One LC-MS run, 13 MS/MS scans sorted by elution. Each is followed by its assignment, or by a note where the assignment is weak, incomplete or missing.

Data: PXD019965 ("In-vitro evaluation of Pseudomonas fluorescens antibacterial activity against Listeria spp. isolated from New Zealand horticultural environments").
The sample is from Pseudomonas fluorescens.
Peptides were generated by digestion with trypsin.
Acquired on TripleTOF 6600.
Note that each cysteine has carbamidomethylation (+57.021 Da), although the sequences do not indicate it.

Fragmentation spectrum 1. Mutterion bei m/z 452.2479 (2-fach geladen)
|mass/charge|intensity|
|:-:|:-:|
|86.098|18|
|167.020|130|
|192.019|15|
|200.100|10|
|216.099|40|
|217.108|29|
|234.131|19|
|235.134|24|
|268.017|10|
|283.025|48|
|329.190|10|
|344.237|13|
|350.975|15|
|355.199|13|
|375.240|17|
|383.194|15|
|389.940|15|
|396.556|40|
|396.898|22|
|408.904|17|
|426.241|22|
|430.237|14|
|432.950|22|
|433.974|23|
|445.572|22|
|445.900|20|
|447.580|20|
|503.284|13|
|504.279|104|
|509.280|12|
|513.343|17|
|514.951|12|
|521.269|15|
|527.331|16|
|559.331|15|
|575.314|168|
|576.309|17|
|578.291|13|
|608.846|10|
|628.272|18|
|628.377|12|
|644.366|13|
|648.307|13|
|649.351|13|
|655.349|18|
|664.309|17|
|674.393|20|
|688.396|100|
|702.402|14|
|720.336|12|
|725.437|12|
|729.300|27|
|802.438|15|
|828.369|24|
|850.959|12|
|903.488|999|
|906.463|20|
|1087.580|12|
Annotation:
  375.240 y3
  504.279 y4
  575.314 y5
  688.396 y6
  802.438 y7
  216.099 b2
  383.194 b4-NH3
  903.488 precursor
  86.098 immonium L/I
Assignment: TNLAESLR (prob. 0.99)
Molecular formula: C37H66N12O14 | Matched intensity: 60% | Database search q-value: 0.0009

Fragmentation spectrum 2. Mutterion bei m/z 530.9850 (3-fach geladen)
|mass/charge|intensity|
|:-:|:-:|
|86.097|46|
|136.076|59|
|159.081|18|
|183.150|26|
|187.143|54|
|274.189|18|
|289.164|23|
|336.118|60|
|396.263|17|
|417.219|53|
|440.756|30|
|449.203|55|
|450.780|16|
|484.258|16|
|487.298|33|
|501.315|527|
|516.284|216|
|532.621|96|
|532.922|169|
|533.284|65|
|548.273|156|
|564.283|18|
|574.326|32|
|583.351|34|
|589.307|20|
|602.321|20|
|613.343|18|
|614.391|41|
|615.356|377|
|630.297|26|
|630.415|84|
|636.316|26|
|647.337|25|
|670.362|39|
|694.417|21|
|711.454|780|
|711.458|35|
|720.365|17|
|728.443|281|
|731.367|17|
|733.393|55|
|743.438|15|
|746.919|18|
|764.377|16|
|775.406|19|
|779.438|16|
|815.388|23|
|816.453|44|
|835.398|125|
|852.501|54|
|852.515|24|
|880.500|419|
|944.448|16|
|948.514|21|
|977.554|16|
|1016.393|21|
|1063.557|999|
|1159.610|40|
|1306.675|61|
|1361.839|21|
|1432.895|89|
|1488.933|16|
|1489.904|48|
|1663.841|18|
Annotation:
  501.315 y4
  614.391 y5
  711.454 y6
  1361.839 y12
  1432.895 y13
  1489.904 y14
  613.343 b6
  670.362 b7
  880.500 b9
  440.756 b9²⁺
  977.554 b10
  694.417 y6-NH3
  852.501 a9
  86.097 immonium L/I
Assignment: TGAQVRGPIPLPTRK (prob. 0.99)
Molecular formula: C70H123N23O19 | Matched intensity: 37% | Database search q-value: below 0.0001 | Species: Pseudomonas fluorescens

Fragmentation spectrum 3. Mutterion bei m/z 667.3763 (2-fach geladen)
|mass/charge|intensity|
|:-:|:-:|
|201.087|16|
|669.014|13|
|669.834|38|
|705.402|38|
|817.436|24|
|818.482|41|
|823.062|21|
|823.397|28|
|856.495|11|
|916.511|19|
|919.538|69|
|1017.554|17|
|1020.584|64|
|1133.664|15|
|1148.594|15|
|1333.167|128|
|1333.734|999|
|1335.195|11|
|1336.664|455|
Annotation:
  705.402 y6
  818.482 y7
  919.538 y8
  1020.584 y9
  1133.664 y10
  201.087 b2
  856.495 b8
Assignment: AELTTLARPYAK (prob. 0.90)
Molecular formula: C60H100N16O18 | Matched intensity: 13% | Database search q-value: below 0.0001 | Species: Pseudomonas fluorescens

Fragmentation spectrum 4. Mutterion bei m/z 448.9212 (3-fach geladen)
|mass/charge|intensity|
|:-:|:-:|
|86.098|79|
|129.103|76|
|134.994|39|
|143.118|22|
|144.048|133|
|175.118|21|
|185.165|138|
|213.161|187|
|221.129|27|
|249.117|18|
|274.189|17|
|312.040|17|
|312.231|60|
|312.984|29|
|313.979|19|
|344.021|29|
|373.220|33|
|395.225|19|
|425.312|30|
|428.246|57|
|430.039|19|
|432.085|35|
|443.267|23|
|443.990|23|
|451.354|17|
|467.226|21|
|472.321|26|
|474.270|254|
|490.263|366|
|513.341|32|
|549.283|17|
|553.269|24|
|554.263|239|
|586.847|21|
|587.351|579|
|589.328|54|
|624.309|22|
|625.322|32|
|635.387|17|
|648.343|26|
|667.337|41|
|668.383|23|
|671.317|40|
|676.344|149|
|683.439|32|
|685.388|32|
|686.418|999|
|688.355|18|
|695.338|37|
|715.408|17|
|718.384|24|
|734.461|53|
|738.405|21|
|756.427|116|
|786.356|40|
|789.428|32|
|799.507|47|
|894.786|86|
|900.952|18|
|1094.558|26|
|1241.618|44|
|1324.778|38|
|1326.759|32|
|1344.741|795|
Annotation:
  175.118 y1
  274.189 y2
  490.263 y4
  589.328 y5
  513.341 b5
  685.388 b7
  756.427 b8
  428.246 b9²⁺
  738.405 b8-H2O
  1344.741 precursor
  86.098 immonium L/I
Assignment: IKASLGDAVSEVR (prob. 0.90)
Molecular formula: C57H101N17O20 | Matched intensity: 28% | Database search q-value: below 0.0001 | Species: Pseudomonas fluorescens

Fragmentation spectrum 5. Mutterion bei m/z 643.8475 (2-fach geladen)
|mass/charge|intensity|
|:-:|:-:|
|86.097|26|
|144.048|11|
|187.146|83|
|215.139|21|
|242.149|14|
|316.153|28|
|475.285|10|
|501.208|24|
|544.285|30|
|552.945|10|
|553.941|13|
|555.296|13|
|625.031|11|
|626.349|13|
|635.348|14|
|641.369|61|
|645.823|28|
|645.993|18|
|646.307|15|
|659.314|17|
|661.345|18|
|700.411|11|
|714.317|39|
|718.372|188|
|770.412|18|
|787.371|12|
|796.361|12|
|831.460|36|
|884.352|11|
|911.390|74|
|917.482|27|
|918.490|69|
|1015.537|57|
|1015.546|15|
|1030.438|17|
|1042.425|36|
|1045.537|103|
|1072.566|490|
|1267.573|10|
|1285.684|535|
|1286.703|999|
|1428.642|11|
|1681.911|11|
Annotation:
  475.285 y4
  661.345 y6
  718.372 y7
  831.460 y8
  918.490 y9
  1015.546 y10
  1072.566 y11
  215.139 b2
  626.349 b7
  187.146 a2
  635.348 precursor-NH3²⁺
  1286.703 precursor
  242.149 LGA internal
  86.097 immonium L/I
Assignment: TIGPSLGADNITK (prob. 0.99)
Molecular formula: C55H95N15O20 | Matched intensity: 61% | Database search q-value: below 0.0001 | Species: Pseudomonas fluorescens

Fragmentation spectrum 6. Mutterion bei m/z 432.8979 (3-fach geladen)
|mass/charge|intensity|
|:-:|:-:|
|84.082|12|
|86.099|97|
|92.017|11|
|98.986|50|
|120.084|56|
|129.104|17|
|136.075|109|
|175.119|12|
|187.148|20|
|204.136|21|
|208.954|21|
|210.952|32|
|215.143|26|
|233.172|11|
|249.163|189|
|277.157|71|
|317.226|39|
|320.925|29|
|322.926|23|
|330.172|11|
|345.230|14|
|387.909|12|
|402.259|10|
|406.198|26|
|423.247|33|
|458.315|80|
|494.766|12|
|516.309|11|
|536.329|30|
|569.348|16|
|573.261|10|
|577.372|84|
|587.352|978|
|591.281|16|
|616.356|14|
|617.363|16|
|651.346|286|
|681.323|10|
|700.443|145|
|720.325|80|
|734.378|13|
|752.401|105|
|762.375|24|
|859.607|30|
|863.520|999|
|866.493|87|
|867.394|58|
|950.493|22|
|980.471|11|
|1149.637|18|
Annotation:
  204.136 y2
  317.226 y3
  577.372 y5
  950.493 y8
  1149.637 y10
  591.281 b5
  720.325 b6
  867.394 b7
  980.471 b8
  129.104 y1-H2O
  573.261 b5-H2O
  84.082 immonium K-NH3
  86.099 immonium L/I
  120.084 immonium F
Assignment: FAKDEEFIIGK (prob. 0.90)
Molecular formula: C61H93N13O18 | Matched intensity: 13% | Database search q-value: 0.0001

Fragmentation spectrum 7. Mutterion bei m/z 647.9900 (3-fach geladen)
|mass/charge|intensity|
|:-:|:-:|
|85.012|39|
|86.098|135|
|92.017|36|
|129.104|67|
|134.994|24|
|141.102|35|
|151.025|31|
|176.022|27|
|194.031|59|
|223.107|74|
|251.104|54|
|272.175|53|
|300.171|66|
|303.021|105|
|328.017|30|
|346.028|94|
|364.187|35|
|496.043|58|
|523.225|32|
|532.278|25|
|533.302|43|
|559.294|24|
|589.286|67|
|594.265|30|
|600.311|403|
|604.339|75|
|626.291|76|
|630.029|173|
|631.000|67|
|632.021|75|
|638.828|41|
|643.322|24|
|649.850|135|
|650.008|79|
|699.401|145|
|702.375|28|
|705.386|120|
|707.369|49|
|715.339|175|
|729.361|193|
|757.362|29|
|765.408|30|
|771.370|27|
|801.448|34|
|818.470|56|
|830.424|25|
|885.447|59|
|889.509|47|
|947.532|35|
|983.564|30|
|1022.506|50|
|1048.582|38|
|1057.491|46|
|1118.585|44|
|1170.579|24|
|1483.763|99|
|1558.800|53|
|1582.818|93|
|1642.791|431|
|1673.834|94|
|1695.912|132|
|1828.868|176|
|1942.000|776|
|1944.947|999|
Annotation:
  729.361 y6
  885.447 y8
  1022.506 y9
  1642.791 y14
  1828.868 y15
  300.171 b2
  272.175 a2
  86.098 immonium L/I
Assignment: IWEQTYVHGVPQEPMK (prob. 0.90)
Molecular formula: C89H132N22O25S | Matched intensity: 18% | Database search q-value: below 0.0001

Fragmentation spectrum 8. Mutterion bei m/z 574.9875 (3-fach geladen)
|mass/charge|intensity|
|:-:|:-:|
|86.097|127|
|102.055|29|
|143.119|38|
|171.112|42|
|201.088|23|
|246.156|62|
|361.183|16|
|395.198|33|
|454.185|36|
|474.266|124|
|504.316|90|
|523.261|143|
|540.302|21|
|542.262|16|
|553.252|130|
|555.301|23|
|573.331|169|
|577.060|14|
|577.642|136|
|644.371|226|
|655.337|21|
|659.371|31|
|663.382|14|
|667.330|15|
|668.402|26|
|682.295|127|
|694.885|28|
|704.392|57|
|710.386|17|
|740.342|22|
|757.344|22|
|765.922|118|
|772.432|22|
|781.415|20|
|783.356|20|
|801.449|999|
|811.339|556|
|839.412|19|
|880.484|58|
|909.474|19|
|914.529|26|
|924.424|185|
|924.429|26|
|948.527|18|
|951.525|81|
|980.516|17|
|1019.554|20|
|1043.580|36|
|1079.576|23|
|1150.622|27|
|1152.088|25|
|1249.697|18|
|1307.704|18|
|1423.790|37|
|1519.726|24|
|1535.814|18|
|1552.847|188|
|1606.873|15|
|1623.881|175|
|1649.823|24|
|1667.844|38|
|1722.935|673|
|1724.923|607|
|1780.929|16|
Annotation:
  246.156 y2
  361.183 y3
  474.266 y4
  573.331 y5
  644.371 y6
  772.432 y7
  1423.790 y13
  1552.847 y14
  1623.881 y15
  171.112 b2
  668.402 b6
  880.484 b8
  951.525 b9
  1079.576 b10
  540.302 b10²⁺
  1150.622 b11
  1249.697 b12
  1307.704 y12-NH3
  1535.814 y14-NH3
  1606.873 y15-NH3
  765.922 b15-H2O²⁺
  143.119 a2
  86.097 immonium L/I
  102.055 immonium E
Assignment: VAEVRLPDAQAVLDAR (prob. 0.99)
Molecular formula: C74H127N23O24 | Matched intensity: 28% | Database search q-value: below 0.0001

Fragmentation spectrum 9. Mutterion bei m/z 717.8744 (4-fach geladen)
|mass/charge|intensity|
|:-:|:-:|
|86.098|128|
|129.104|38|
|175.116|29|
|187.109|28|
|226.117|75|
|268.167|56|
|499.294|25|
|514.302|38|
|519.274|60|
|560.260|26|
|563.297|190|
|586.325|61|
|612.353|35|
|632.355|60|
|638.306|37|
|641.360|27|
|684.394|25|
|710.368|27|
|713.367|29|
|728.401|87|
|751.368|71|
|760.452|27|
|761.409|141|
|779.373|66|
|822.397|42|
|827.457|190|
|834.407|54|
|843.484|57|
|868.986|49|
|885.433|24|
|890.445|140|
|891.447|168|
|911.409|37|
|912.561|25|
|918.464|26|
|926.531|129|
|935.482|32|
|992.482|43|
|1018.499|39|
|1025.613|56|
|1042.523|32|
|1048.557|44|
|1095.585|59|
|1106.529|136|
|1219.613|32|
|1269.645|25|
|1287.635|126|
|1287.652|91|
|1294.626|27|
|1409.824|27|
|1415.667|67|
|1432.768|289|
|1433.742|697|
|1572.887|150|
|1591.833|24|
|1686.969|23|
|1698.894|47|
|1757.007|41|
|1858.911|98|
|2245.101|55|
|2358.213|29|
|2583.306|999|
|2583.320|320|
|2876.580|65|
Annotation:
  760.452 y8
  1698.894 y17
  1858.911 y18
  2245.101 y22
  2358.213 y23
  2583.306 y25
  187.109 b2
  779.373 b23³⁺
  129.104 y1-H2O
  268.167 b3-H2O
  713.367 precursor-H2O⁴⁺
  86.098 immonium L/I
Assignment: VSVPQLSEGLCGASRPGHFEGVATVVSK (prob. 0.90)
Molecular formula: C124H202N36O40S | Matched intensity: 27% | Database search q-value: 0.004 | Species: Pseudomonas fluorescens
Probably co-isolated: IYASTTNALINTGDGVGM(ox)ALR, 3+, precursor 718.70. Ions: y5 563.297, b8 822.397, b9 935.482, y10 992.482, y11 1106.529, y12 1219.613

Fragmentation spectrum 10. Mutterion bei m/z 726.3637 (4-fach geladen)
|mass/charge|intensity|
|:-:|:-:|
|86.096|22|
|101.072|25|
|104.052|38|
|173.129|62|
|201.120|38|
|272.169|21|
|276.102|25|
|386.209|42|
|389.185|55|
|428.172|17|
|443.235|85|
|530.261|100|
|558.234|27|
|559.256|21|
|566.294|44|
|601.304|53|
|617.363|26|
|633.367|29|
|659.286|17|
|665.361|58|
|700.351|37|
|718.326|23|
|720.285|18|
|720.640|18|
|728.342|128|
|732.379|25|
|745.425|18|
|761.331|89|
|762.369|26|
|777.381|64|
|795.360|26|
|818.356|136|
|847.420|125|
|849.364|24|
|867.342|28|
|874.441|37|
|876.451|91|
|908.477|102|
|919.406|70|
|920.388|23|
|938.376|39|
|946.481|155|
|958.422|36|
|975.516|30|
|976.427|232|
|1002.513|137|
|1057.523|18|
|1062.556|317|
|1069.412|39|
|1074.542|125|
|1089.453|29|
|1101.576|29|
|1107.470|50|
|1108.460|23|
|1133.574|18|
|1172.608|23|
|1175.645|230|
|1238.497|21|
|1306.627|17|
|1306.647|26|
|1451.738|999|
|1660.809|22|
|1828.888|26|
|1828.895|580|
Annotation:
  732.379 y6
  874.441 y8
  1002.513 y10
  1101.576 y11
  1172.608 y12
  1660.809 y18
  1828.895 y20
  700.351 b6
  847.420 b7
  946.481 b8
  1074.542 b9
  1057.523 b9-NH3
  86.096 immonium L/I
  101.072 immonium Q
Assignment: DDVKELFVQPASGDAGTAVGAAAYVSHAR (prob. 0.90)
Molecular formula: C126H196N36O43 | Matched intensity: 26% | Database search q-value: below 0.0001
Probably co-isolated: TVMSEMGMAMMGTGCASGPNR, 3+, precursor 725.96. Ions: y4 443.235, y6 601.304, y7 761.331, y8 818.356, b8 867.342, y9 919.406, b9 938.376, y10 976.427, b10 1069.412, y11 1107.470

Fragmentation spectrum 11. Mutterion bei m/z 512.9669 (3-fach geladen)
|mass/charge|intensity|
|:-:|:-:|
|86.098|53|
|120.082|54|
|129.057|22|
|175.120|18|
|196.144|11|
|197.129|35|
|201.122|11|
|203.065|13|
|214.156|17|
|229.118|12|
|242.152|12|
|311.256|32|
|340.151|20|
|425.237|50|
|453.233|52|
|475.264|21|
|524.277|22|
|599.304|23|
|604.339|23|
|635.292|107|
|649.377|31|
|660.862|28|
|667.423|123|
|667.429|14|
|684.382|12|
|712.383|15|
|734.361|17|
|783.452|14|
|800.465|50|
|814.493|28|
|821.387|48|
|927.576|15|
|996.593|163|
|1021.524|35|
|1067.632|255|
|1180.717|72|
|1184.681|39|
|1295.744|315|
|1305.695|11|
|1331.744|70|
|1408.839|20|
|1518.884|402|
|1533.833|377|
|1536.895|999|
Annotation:
  175.120 y1
  800.465 y7
  996.593 y9
  1067.632 y10
  1180.717 y11
  1295.744 y12
  1408.839 y13
  242.152 b2
  684.382 y6-NH3
  783.452 y7-NH3
  340.151 b3-NH3
  453.233 b4-NH3
  524.277 b5-NH3
  214.156 a2
  1536.895 precursor
  86.098 immonium L/I
Assignment: QLDIAPVVAEAVRR (prob. 0.99)
Molecular formula: C67H117N21O20 | Matched intensity: 56% | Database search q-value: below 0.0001

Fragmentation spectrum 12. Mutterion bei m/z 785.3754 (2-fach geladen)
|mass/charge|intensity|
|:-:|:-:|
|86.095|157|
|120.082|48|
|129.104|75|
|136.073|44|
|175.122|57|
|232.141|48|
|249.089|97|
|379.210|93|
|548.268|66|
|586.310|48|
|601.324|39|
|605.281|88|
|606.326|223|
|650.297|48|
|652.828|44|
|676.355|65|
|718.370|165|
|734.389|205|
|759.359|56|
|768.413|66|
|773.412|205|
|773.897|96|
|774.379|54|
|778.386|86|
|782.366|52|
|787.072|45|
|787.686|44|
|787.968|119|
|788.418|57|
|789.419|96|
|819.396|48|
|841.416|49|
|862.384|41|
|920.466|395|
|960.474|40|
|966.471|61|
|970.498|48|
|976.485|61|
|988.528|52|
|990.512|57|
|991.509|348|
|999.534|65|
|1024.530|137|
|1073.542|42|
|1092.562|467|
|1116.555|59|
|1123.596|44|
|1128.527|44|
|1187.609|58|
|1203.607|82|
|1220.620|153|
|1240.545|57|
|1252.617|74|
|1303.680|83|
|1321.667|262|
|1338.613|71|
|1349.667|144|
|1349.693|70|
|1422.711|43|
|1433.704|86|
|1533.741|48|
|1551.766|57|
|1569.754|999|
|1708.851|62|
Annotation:
  175.122 y1
  232.141 y2
  379.210 y3
  606.326 y5
  734.389 y6
  920.466 y7
  991.509 y8
  1092.562 y9
  1220.620 y10
  1321.667 y11
  1422.711 y12
  249.089 b2
  1338.613 b11
  1203.607 y10-NH3
  1303.680 y11-H2O
  652.828 y11-NH3²⁺
  1569.754 precursor
  86.095 immonium L/I
  120.082 immonium F
Assignment: M(ox)TTQTAWQNLFGR (prob. 0.99)
Molecular formula: C68H104N20O21S | Matched intensity: 55% | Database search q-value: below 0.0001 | Species: Pseudomonas fluorescens

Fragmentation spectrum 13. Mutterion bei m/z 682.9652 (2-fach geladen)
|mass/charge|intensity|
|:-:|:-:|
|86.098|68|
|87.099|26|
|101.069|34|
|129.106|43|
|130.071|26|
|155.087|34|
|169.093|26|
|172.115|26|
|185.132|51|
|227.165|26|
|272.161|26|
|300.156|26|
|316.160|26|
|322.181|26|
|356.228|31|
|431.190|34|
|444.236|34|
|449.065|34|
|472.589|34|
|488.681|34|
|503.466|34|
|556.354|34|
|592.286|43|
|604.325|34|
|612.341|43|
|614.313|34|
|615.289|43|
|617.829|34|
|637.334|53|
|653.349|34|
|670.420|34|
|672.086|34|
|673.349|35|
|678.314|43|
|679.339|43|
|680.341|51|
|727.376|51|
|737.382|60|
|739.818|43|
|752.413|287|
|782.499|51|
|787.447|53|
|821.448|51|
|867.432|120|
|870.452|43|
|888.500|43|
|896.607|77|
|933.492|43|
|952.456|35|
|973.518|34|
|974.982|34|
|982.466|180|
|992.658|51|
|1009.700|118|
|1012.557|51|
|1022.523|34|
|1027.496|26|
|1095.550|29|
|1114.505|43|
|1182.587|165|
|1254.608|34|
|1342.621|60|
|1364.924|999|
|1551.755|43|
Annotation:
  896.607 y8
  1009.700 y9
  356.228 b4
  782.499 b8
  992.658 b10
  101.069 a2
  1364.924 precursor
  86.098 immonium L/I
Assignment: AGVKLTVLPLLLK (prob. 0.65) / AGVKLTVLPILLK (prob. 0.25)
Leucine and isoleucine cannot be told apart here.